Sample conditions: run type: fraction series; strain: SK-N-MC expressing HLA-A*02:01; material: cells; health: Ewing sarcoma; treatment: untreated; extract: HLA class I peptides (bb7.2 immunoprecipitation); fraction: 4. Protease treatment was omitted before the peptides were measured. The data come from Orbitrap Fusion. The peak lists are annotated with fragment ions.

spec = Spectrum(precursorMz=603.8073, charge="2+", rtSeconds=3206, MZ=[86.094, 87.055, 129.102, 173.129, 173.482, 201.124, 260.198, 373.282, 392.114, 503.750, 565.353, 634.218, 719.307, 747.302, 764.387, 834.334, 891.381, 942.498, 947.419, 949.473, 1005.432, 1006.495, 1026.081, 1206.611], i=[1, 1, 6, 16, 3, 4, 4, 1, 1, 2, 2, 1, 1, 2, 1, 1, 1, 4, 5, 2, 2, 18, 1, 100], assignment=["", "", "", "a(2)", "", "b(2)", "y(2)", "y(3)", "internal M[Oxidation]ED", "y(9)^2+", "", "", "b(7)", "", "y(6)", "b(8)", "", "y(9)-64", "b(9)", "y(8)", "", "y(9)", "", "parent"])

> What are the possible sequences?
1. SLGGQM[Oxidation]EDIKL 99%